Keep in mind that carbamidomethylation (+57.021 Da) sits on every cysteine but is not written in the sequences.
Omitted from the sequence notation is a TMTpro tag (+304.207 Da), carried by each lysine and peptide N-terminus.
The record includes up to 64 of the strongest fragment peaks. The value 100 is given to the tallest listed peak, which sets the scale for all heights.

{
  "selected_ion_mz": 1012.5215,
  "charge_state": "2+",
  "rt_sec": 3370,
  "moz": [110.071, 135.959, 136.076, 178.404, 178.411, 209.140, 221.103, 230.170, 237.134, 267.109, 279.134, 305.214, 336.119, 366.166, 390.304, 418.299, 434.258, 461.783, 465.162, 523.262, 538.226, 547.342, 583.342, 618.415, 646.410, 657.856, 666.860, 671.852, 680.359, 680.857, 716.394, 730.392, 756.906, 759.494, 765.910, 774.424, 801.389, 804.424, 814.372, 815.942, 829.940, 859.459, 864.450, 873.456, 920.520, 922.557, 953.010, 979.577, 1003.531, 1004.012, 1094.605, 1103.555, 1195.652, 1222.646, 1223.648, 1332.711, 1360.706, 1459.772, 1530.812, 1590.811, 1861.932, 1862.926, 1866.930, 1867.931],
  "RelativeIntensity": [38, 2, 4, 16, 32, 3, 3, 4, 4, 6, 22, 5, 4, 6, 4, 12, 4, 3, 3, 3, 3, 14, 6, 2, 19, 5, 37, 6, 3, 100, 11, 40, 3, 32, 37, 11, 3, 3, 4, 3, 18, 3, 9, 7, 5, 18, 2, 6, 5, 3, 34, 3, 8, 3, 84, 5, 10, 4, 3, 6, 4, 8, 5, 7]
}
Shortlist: {"IEVLYGDEHVAQSPY": "confident, 99%"}
Mods: only the fixed ones | Elemental formula: C86[13C]7H139N19[15N]2O29 | Theoretical neutral mass: 2023.0223 Da | Explained intensity: 74% | Bond coverage: 13 of 14 | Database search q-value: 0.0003 | Source protein: Protein O-glucosyltransferase 3 (POGLUT3, Q7Z4H8) | Residues: 116-130 | Taxon: Homo sapiens | Measured neutral mass: 2023.028 Da
Ion assignments: 110.071 -> imm. H | 136.076 -> imm. Y | 209.140 -> internal HV-CO | 237.134 -> internal HV | 267.109 -> internal EH | 279.134 -> y2 | 305.214 -> intact tag | 336.119 -> internal YGD | 366.166 -> y3 | 390.304 -> a1 | 418.299 -> b1 | 465.162 -> internal YGDE | 547.342 -> b2 | 618.415 -> a3 | 646.410 -> b3 | 671.852 -> b9-H2O(2+) | 680.857 -> b9(2+) | 730.392 -> b10(2+) | 756.906 -> b11-H2O(2+) | 759.494 -> b4 | 765.910 -> b11(2+) | 801.389 -> y7 | 829.940 -> b12(2+) | 864.450 -> b13-H2O(2+) | 873.456 -> b13(2+) | 922.557 -> b5 | 979.577 -> b6 | 1004.012 -> precursor-NH3(2+) | 1094.605 -> b7 | 1195.652 -> a8 | 1223.648 -> b8 | 1332.711 -> a9 | 1360.706 -> b9 | 1459.772 -> b10 | 1530.812 -> b11

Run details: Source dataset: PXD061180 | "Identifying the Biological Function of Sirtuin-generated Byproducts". Taxon: Homo sapiens. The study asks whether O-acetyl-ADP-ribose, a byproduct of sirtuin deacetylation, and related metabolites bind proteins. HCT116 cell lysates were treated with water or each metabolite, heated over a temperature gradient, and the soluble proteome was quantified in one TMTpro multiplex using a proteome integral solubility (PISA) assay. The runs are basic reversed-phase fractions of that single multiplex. Sample details: strain: HCT116; material: cell lysate; extract: soluble fraction after 48-58 °C heat gradient; multiplexed treatments: water control, O-acetyl-ADP-ribose, ADP-ribose, nicotinamide, NAD, AMP (1 mM each). Protein cleavage by trypsin. Note that the data were acquired on Orbitrap Fusion Lumos with HCD fragmentation.